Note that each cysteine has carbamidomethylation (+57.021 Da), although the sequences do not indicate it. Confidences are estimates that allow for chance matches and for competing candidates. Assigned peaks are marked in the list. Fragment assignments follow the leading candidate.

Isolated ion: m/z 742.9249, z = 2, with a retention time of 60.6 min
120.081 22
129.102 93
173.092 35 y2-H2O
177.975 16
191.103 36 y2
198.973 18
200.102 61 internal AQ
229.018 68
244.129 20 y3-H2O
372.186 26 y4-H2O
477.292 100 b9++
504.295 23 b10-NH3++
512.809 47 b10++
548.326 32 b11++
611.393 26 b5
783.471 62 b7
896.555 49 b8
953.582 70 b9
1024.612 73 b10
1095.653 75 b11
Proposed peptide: KIQQLTALGAAQATA
Probability correct: 0.99
Mods: none
Formula: C64H113N19O21
Calculated monoisotopic mass: 1483.8358 Da
Bonds covered: 7 of 14
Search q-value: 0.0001
Source protein: Prefoldin subunit 5 (PFDN5, Q99471)

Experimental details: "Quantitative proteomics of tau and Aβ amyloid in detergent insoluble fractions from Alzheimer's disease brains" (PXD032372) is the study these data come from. Taxonomy: Homo sapiens. Sample conditions: material: frontal cortex; clinical group: Alzheimer's disease. The proteins underwent Lys-N digestion. Note that the data were acquired on Orbitrap Eclipse with HCD fragmentation.